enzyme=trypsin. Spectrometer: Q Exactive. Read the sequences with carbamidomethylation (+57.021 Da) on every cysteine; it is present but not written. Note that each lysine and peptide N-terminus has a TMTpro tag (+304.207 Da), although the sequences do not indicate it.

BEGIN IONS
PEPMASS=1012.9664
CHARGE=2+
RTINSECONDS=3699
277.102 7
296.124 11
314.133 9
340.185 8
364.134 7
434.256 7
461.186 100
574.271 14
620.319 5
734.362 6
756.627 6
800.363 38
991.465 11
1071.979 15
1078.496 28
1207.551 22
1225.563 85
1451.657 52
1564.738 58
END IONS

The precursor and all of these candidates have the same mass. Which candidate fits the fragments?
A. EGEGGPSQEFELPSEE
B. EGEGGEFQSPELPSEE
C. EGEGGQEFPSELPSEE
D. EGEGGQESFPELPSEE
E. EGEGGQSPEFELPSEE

Choice D, EGEGGQESFPELPSEE.

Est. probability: 99%
What each peak is:
ion	m/z
y2	277.102
PSE-H2O internal	296.124
PSE internal	314.133
PEL internal	340.185
y3	364.134
b1	434.256
y4	461.186
y5	574.271
b3	620.319
b5	734.362
y7	800.363
b7	991.465
b8	1078.496
b9-H2O	1207.551
b9	1225.563
b11	1451.657
b12	1564.738